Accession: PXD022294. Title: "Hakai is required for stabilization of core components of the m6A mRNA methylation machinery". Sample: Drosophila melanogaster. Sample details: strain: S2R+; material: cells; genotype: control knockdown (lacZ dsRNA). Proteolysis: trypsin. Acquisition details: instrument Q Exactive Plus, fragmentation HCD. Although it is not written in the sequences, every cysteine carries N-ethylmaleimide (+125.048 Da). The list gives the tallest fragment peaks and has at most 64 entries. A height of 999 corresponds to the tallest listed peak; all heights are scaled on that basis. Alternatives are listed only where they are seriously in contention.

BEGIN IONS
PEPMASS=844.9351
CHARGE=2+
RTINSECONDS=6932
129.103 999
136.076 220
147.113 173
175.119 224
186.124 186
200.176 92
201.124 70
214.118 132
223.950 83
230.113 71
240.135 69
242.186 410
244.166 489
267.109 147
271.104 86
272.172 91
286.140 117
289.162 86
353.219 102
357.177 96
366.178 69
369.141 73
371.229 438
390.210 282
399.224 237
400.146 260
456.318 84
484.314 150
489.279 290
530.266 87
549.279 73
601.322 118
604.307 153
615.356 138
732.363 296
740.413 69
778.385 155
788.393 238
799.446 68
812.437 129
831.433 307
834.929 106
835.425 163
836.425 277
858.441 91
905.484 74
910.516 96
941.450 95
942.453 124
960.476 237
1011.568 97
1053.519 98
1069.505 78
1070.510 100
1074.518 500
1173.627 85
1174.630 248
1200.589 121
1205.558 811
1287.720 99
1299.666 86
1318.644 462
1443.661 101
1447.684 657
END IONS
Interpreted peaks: 175.119 -> y1, 201.124 -> VT internal, 242.186 -> b2, 289.162 -> y2, 353.219 -> b3-H2O, 357.177 -> EVQ internal, 371.229 -> b3, 390.210 -> y3, 456.318 -> a4, 484.314 -> b4, 489.279 -> y4, 604.307 -> y5, 615.356 -> b5, 732.363 -> y6, 788.393 -> y13++, 831.433 -> y7, 836.425 -> p-NH3++, 858.441 -> b7, 960.476 -> y8, 1074.518 -> y9, 1200.589 -> b10, 1205.558 -> y10, 1299.666 -> b11, 1318.644 -> y11, 1447.684 -> y12
Plausible peptides:
  LKEIMNEVQDVTNR (near certain, 99%)
PTMs: none; Elemental formula: C70H121N21O25S; Precursor error: -0.4 ppm; Intensity explained: 53%; Bond coverage: 13 of 13; Observed mass: 1687.856 Da; Residues whose order the peaks leave open: none